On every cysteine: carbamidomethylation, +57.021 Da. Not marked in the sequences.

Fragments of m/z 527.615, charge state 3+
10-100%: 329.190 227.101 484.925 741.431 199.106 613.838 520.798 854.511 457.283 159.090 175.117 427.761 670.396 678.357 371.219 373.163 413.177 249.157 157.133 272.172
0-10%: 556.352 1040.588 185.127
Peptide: GAPEWWIANVKPGR (very strong, 99%)
Modified residues: none
Calculated mass: 1579.8259 Da
Share of listed intensity explained: 97%
Cleavages seen: 11 of 13
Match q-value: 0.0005
Order not shown by the fragments: G1-A2, P12-G13
Assignments:
175.117  y1 +R
329.190  y3 +PG
457.283  y4 +K
556.352  y5 +V
670.396  y6 +N
741.431  y7 +A
371.219  y7++
854.511  y8 +I
427.761  y8++
1040.588  y9 +W
520.798  y9++
613.838  y10++ +W
678.357  y11++ +E
484.925  y12+++ +P
157.133  IA-CO internal
185.127  IA internal
199.106  PE-CO internal
227.101  PE internal
373.163  WW internal
413.177  PEW internal
159.090  imm(W)

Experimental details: Ancient dental calculus from individuals of the western Eurasian steppe, from the Eneolithic to the Late Bronze Age, was analysed by shotgun palaeoproteomics. The aim was to detect dietary milk proteins and their animal source, and to test whether dairying began at the start of the Early Bronze Age. Each run is one individual's calculus extract. The proteins were cleaved with trypsin. Measured on Q Exactive HF.